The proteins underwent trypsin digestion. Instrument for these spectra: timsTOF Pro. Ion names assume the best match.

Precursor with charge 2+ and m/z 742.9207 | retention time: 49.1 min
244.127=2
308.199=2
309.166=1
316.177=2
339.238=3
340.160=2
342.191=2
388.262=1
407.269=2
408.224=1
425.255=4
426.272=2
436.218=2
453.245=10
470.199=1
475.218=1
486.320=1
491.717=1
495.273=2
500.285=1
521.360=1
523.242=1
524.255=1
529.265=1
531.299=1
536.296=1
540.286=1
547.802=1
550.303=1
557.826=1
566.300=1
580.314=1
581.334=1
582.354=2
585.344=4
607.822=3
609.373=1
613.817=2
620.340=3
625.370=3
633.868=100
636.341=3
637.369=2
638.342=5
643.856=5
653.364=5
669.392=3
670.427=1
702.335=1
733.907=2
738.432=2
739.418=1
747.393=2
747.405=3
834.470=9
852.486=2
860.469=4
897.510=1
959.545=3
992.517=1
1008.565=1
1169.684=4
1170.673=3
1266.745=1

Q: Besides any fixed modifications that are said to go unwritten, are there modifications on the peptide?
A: None to report.

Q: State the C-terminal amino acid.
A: The residue is lysine (K).

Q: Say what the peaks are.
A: 308.199: internal PPL | 388.262: y3 | 407.269: internal PPLV | 585.344: y10^2 | 625.370: b6 | 633.868: y11^2 | 669.392: y12^2 | 733.907: p-H2O^2 | 747.393: y6 | 860.469: y7 | 959.545: y8 | 1169.684: y10 | 1266.745: y11

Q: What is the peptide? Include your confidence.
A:
* FAPPLVITEEQLK - near certain, 99%

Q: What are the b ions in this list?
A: b6.

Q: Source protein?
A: ornithine aminotransferase (rocD, A0A076IMV9), residues 385 to 397.

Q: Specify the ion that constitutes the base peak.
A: Ion: y11^2. m/z: 633.868. Corresponds to the last 11 residues (PPLVITEEQLK), charge 2+.